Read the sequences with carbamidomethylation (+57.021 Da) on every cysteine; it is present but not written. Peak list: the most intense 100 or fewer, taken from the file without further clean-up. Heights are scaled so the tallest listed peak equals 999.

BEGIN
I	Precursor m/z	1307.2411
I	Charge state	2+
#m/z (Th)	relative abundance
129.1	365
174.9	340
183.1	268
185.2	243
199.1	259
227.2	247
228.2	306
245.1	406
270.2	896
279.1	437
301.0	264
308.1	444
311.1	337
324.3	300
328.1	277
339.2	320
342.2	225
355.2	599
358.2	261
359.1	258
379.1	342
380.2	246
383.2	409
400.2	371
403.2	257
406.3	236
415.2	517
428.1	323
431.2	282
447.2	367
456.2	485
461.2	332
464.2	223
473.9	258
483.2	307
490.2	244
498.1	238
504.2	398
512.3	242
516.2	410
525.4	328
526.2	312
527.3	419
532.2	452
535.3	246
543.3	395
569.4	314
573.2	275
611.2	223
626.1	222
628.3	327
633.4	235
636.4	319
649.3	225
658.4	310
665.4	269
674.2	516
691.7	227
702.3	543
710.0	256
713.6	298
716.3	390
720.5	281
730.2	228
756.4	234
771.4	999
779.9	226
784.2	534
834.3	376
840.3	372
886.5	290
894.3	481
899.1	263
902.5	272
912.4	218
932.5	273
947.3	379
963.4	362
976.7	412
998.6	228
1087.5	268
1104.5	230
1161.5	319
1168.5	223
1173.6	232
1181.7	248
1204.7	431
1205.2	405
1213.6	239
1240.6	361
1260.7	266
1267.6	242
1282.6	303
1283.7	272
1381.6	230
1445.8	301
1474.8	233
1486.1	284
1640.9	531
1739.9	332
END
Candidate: GVILLPM[Oxidation]TAGSIVLAYNLPNVSNLK
Est. probability: 0.90
Modifications: oxidation on M7; Formula: C119H201N29O34S; Monoisotopic mass: 2612.4611 Da; Neutral mass: 2612.468 Da; Residues whose order the peaks leave open: G1-I3, L5-A9, G10-L14, N17-L18, N20-V21, S22-K25
Fragment assignments:
461.2 → y4
674.2 → y6
771.4 → y7
998.6 → y9
1161.5 → y10
270.2 → b3
383.2 → b4
912.4 → b9
1381.6 → b14
129.1 → a2

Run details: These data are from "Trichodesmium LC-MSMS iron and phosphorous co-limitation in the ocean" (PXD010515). The biological material was derived from Trichodesmium erythraeum IMS101. Proteins extracted, embedded in polyacrylamide tube gel, reduced, alkylated, trypsin digested, peptides extracted; label-free LC-MS/MS on Orbitrap Fusion. Sample details: strain: IMS101. Proteolytic enzyme: trypsin. Spectra were acquired on Orbitrap Fusion. The fragment scans are low resolution (about ±0.5 m/z).